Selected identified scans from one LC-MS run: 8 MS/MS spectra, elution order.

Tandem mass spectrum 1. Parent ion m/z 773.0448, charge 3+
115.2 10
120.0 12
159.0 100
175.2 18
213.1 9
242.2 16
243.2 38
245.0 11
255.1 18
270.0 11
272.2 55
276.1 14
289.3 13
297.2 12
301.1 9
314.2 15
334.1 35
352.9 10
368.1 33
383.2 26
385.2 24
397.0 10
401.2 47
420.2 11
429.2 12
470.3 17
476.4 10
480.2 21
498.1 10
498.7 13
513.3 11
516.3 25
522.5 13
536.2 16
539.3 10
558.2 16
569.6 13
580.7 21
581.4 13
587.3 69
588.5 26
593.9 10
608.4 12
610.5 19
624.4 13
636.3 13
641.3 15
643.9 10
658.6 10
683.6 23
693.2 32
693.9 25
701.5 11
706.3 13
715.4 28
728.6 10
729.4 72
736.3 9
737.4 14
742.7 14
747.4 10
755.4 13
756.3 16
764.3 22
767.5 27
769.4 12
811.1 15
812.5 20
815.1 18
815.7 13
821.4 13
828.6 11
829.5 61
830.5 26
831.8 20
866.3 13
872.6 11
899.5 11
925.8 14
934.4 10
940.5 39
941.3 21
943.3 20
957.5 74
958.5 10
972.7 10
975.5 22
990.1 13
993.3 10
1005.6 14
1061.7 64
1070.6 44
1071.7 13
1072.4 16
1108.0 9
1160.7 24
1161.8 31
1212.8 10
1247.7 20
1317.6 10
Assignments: imm W = 159.0 | y1 = 175.2 | y2 = 272.2 | b3 = 334.1 | y3-H2O = 383.2 | y3 = 401.2 | y4 = 516.3 | y5 = 587.3 | b11++ = 624.4 | y6 = 715.4 | b7-H2O = 729.4 | b7 = 747.4 | y7 = 829.5 | y7 isotope = 830.5 | b15++ = 866.3 | y16++ = 943.3 | y8 = 957.5 | y8 isotope = 958.5 | b10 = 1061.7 | y9 = 1070.6 | y9 isotope = 1071.7 | b11 = 1247.7
Candidates: {"YGLVAKDENAWIQNQADEPR": "confident"}
Share of listed intensity explained: 41%
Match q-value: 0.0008
Precursor neutral mass: 2316.113 Da

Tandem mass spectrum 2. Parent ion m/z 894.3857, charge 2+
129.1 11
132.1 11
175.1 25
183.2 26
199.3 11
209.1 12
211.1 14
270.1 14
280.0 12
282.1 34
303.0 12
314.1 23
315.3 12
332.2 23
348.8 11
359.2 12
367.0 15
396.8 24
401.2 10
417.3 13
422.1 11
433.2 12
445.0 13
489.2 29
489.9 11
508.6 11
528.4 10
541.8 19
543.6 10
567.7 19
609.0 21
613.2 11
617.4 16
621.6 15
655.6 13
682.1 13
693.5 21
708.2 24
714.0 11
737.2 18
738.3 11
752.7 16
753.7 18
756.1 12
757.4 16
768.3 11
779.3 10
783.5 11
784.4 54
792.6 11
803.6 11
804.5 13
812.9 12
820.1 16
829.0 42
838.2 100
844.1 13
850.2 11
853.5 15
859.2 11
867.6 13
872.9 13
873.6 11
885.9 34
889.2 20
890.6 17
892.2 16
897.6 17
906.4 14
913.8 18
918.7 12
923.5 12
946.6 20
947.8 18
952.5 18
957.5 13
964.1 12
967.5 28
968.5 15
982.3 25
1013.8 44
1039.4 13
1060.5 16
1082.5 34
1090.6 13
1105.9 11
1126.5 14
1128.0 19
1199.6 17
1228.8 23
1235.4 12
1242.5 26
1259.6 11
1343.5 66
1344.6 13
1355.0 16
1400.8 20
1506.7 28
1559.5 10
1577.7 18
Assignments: y1 = 175.1 | a2 = 183.2 | b2 = 211.1 | b3 = 282.1 | a4 = 417.3 | y3 = 489.2 | y8++ = 541.8 | y13-H2O++ = 829.0 | y13++ = 838.2 | y6 = 853.5 | y7 = 967.5 | y7 isotope = 968.5 | y8 = 1082.5 | y9 = 1242.5 | y10 = 1343.5 | y10 isotope = 1344.6 | y11 = 1506.7 | y12 = 1577.7
Candidates: {"LPAYTC[Carbamidomethyl]DNC[Carbamidomethyl]GFWQR": "confident"}
Share of listed intensity explained: 30%
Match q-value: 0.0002
Precursor neutral mass: 1786.757 Da

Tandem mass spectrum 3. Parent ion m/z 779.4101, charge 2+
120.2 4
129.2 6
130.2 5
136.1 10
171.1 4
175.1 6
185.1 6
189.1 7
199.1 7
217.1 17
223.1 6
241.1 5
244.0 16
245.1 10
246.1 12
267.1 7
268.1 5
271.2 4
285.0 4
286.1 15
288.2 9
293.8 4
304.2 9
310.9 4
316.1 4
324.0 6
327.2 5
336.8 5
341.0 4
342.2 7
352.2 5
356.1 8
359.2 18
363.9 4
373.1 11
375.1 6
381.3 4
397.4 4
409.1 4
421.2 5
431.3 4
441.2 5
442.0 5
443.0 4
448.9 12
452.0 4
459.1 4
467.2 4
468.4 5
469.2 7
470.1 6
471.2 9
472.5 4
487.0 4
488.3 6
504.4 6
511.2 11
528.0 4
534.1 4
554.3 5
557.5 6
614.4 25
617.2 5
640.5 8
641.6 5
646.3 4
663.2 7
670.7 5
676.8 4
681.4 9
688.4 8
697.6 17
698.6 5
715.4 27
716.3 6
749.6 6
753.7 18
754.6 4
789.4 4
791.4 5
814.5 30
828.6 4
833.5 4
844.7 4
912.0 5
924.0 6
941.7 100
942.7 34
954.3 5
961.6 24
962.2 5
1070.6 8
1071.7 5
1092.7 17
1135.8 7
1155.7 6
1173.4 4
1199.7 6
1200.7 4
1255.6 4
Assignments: imm F = 120.2 | y1 = 175.1 | a2 = 217.1 | b2 = 245.1 | y2-NH3 = 271.2 | y2 = 288.2 | b3 or y3 = 359.2 | b4-NH3 = 471.2 | b4 = 488.3 | b5 = 617.2 | y6 = 640.5 | y7 = 697.6 | y7 isotope = 698.6 | y9 = 941.7 | y9 isotope = 942.7 | y10 = 1070.6 | y10 isotope = 1071.7
Candidates: {"IMNEEPFGPIAAIR": "confident"}
Share of listed intensity explained: 31%
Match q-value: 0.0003
Precursor neutral mass: 1556.806 Da

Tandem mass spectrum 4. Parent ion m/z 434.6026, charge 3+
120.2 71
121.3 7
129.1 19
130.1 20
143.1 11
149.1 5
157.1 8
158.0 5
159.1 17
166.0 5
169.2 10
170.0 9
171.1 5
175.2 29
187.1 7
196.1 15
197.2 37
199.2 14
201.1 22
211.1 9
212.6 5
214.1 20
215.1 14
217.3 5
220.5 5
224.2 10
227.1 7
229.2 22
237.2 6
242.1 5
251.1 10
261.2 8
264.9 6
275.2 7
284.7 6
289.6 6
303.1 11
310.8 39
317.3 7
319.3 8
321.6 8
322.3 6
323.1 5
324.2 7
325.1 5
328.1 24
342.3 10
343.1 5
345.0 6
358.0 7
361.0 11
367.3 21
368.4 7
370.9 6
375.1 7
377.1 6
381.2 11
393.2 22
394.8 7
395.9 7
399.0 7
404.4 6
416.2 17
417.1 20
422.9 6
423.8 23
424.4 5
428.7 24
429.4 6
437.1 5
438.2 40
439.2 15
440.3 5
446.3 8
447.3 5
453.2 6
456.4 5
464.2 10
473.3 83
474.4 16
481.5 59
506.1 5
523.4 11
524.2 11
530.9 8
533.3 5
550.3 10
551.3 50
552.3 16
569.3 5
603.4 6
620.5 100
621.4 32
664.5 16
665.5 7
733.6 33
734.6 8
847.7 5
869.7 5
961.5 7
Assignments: imm F = 120.2 | y1-H2O = 157.1 | y1 = 175.2 | a2 = 214.1 | b2-H2O = 224.2 | b2 = 242.1 | y2 = 303.1 | y5++ = 310.8 | y8+++ = 321.6 | y6++ = 367.3 | y3 = 416.2 | y7++ = 423.8 | prec-H2O+++ = 428.7 | b4-H2O = 438.2 | b4-H2O isotope = 439.2 | y4 = 473.3 | y4 isotope = 474.4 | y8++ = 481.5 | y9++ = 530.9 | b5-H2O = 551.3 | b5-H2O isotope = 552.3 | b5 = 569.3 | y5 = 620.5 | y5 isotope = 621.4 | y6 = 733.6 | y6 isotope = 734.6 | y8 = 961.5
Candidates: {"QIVDLLFGLKR": "confident"}
Share of listed intensity explained: 53%
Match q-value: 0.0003
Precursor neutral mass: 1300.786 Da

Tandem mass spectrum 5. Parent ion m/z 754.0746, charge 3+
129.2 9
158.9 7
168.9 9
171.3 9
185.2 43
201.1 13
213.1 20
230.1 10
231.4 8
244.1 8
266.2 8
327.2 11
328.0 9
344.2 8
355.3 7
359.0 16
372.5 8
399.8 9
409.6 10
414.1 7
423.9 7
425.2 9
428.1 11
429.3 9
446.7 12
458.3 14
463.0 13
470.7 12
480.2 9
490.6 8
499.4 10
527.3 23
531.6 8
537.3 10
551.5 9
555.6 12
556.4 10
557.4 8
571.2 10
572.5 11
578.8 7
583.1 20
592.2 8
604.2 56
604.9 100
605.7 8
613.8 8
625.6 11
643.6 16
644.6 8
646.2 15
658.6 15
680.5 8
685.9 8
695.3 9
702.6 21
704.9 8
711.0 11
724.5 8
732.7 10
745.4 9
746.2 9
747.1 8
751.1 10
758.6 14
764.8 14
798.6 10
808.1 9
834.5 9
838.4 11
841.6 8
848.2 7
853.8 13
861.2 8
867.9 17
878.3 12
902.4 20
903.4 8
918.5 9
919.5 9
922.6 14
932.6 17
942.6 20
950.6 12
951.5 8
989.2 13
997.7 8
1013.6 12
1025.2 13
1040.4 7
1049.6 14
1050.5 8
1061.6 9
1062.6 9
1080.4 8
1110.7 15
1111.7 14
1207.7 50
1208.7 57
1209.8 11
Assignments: a2 = 185.2 | b3-H2O = 266.2 | y3 = 425.2 | b6 or b12++ = 527.3 | y4 = 572.5 | y17+++ = 578.8 | y11++ = 604.2 | y5 = 643.6 | y5 isotope = 644.6 | b8 or b16++ = 695.3 | y6 = 758.6 | y17++ = 867.9 | b20++ = 918.5 | y8 = 942.6 | y20++ = 989.2 | y9 = 1013.6 | y10 = 1110.7 | y11 = 1207.7
Candidates: {"IVAGDAPASASLPPAALDAFHLR": "confident"}
Share of listed intensity explained: 26%
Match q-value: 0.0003
Precursor neutral mass: 2259.202 Da

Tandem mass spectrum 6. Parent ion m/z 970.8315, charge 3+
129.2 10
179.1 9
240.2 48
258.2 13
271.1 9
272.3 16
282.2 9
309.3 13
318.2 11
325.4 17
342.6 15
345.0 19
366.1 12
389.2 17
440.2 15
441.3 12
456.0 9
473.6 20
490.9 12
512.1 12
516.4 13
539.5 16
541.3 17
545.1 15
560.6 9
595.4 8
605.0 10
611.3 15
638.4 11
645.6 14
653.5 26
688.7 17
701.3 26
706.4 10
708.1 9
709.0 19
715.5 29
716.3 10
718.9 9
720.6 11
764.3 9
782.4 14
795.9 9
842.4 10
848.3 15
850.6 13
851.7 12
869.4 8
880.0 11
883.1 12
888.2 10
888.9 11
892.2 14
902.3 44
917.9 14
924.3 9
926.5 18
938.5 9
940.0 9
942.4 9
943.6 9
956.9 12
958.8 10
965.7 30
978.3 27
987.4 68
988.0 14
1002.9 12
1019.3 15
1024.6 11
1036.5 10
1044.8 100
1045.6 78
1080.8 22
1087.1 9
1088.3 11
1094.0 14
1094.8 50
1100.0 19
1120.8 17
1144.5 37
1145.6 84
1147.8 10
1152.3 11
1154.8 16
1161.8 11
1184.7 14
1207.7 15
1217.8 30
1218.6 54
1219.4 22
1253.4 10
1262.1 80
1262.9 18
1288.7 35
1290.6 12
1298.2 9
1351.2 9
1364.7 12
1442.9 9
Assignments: b3-H2O = 240.2 | b3 = 258.2 | b4 = 389.2 | b7-H2O = 706.4 | y7 = 715.5 | y7 isotope = 716.3 | y17++ = 902.3 | b9 = 938.5 | y18++ = 958.8 | y19++ = 987.4 | y20++ = 1044.8 | y10 = 1080.8 | y22++ = 1144.5 | y11 = 1217.8 | y23++ = 1218.6 | y24++ = 1262.1 | y12 = 1288.7
Candidates: {"ASVMSFTVDGLTNEAVAHHLDSLGIAVR": "confident"}
Share of listed intensity explained: 33%
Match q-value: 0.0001
Precursor neutral mass: 2909.473 Da

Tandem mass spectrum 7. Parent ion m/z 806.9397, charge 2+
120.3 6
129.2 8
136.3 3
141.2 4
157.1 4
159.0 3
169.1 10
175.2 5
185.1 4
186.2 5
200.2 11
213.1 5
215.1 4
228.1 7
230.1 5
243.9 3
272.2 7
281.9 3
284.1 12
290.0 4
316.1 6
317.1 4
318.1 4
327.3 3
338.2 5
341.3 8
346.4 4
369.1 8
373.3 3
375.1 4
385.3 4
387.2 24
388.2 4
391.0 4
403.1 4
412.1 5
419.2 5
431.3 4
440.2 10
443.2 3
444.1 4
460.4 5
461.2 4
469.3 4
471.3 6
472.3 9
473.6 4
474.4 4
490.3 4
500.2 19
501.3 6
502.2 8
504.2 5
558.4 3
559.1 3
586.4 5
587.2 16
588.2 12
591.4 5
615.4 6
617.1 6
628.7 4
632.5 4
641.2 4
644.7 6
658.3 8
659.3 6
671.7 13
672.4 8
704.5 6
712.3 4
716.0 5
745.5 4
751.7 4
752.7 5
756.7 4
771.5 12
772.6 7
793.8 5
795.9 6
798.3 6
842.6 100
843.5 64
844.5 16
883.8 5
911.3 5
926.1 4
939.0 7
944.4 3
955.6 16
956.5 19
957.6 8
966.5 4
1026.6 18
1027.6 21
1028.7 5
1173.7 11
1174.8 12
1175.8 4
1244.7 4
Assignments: a2 = 129.2 | y1 = 175.2 | b3 = 272.2 | a4 = 341.3 | b5 = 440.2 | y4 = 460.4 | y5-NH3 = 558.4 | b6 = 587.2 | b7 = 658.3 | y13++ = 671.7 | y7 = 745.5 | b8 = 771.5 | b8 isotope = 772.6 | y8 = 842.6 | y8 isotope = 843.5 | y9 = 955.6 | y10 = 1026.6 | y11 = 1173.7 | y12 = 1244.7
Candidates: {"GVDPAFALPGLDLATR": "confident"}
Share of listed intensity explained: 39%
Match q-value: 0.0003
From protein: Phenylalanine--tRNA ligase beta subunit (pheT, B7KVA4)
Position in protein: 410-425
Precursor neutral mass: 1611.865 Da

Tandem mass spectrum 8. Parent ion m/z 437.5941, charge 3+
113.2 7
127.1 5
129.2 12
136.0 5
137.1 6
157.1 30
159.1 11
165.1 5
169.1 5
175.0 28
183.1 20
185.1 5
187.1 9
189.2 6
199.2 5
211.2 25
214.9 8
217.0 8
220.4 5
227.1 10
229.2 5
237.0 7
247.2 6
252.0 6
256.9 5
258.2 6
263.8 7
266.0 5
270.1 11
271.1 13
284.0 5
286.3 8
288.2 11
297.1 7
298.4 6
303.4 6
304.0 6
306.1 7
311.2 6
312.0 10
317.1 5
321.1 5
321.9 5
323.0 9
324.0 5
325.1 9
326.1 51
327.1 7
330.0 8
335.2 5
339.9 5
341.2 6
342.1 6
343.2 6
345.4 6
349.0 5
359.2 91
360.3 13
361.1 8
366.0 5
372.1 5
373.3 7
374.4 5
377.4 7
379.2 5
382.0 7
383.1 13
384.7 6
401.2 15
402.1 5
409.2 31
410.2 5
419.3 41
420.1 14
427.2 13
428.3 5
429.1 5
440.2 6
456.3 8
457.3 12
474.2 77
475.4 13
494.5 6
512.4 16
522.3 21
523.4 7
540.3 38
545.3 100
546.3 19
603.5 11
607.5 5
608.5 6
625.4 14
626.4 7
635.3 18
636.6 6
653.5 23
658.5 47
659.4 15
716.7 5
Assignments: y1-H2O = 157.1 | y1 = 175.0 | a2 = 183.1 | b2 = 211.2 | y2 = 288.2 | y3 = 359.2 | y3 isotope = 360.3 | b8++ = 419.3 | y4-H2O = 456.3 | y4 = 474.2 | y4 isotope = 475.4 | b10++ = 512.4 | b5-H2O = 522.3 | b5-H2O isotope = 523.4 | b5 = 540.3 | y5 = 545.3 | y5 isotope = 546.3 | b6 = 653.5 | y6 = 658.5 | y6 isotope = 659.4
Candidates: {"LPLDTILADAIR": "confident"}
Share of listed intensity explained: 50%
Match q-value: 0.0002
Precursor neutral mass: 1309.760 Da

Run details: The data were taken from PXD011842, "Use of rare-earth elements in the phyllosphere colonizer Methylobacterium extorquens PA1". organism=Methylorubrum extorquens PA1. Experimental condition: strain: PA1; material: bacterial cells. The protease used was trypsin. The fragmentation method was HCD, and the measurements were made on Orbitrap Fusion. Fragment m/z values are accurate only to about 0.5.